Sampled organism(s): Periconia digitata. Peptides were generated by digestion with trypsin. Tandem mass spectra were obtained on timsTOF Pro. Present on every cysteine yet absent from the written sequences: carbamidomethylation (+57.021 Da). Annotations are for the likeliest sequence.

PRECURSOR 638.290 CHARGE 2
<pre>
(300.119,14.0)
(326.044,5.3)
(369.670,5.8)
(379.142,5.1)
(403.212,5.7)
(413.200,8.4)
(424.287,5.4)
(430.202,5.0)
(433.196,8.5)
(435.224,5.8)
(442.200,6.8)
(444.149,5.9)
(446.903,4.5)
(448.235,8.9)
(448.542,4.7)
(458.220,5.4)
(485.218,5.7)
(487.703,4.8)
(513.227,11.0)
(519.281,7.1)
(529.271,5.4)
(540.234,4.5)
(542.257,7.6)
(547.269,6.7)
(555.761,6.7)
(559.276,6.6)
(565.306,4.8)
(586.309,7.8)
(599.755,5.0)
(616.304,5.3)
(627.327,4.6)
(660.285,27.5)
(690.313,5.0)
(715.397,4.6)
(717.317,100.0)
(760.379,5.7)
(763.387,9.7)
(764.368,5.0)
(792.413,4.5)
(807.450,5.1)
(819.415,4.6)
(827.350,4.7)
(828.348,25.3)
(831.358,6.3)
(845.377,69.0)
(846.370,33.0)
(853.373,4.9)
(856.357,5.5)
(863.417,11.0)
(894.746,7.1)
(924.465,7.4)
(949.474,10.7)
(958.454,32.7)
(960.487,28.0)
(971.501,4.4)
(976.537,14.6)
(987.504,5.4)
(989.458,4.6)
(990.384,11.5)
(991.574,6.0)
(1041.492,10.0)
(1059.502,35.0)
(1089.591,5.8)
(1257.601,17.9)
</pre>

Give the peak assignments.
717.317 y6, 845.377 y7, 1059.502 y9, 958.454 y8, 828.348 y7-NH3, 300.119 b3-H2O, 513.227 y4, 1041.492 y9-H2O, 413.200 b4-H2O, 559.276 b5, 458.220 internal DTLQ, 616.304 b6

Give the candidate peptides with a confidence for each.
TDTLQGFVEEH
Probability: 99%

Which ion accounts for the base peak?
Peak m/z 717.317 -> y6: the last 6 residues (GFVEEH), charge 1+.

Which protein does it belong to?
Protein disulfide-isomerase (PDIGIT_LOCUS11602, A0A9W4UND8), residues 25 to 35.